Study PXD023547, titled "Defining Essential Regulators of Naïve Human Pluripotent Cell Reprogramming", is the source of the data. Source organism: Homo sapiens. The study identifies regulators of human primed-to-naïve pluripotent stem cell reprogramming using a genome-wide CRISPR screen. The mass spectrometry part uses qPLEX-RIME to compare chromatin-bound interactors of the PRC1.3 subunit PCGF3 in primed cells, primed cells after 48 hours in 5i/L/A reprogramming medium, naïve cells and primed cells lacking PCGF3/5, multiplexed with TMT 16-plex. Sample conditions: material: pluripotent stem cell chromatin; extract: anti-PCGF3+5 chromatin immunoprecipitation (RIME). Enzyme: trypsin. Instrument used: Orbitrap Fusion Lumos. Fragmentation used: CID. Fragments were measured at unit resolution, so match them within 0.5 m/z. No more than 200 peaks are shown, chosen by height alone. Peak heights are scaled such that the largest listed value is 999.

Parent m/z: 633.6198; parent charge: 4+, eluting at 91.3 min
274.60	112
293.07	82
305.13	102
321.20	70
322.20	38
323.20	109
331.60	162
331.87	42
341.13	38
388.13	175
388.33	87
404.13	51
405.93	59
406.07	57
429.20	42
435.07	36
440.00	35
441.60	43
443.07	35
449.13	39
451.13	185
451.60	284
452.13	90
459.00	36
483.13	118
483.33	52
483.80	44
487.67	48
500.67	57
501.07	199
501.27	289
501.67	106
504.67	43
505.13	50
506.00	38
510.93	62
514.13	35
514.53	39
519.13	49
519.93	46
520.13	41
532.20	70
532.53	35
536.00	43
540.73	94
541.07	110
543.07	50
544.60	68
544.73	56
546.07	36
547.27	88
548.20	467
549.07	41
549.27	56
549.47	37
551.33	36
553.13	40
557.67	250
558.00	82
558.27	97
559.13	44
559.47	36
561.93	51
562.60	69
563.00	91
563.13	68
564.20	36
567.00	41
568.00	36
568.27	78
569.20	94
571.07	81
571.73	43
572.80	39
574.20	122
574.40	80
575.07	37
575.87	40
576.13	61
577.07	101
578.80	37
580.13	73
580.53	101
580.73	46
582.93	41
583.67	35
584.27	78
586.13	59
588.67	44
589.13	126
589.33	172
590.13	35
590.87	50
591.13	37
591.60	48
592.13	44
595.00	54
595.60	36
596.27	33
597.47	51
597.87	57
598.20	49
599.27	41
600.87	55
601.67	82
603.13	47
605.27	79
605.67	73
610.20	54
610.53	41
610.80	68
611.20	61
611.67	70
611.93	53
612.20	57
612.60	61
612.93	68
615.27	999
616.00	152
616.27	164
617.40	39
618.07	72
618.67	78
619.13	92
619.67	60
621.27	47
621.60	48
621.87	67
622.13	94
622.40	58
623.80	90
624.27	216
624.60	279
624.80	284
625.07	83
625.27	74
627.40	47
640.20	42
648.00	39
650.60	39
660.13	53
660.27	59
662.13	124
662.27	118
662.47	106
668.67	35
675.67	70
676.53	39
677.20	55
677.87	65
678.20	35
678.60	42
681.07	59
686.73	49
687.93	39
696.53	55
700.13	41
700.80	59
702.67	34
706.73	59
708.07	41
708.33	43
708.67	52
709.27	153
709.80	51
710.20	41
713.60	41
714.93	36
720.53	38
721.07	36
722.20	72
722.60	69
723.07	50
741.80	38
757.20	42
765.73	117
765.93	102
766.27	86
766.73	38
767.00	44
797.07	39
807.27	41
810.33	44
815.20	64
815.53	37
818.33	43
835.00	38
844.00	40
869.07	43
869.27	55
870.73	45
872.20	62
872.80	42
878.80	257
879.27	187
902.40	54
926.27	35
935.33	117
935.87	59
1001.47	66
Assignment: [TMTpro]-ELIK[Glutaryl]VLEEANQAINPK[TMTpro] (0.85)
Molecular formula: C101[13C]14H193N23[15N]4O35
Theoretical neutral mass: 2530.4503 Da
Bonds covered: 9 of 15
Precursor neutral mass: 2530.450 Da
Order not shown by the fragments: E1-L2, E7-A12
Peaks accounted for: 331.60 is y(3)++, 388.13 is y(4)++, 451.13 is y(1), 451.60 is b(4)++, 501.27 is b(5)++, 547.27 is b(2), 548.20 is y(2), 549.07 is y(2) iso1, 557.67 is b(6)++, 660.27 is b(3), 662.27 is y(3), 709.27 is y(10)++, 765.73 is y(11)++, 878.80 is b(12)++, 902.40 is b(4), 935.33 is b(13)++, 1001.47 is b(5)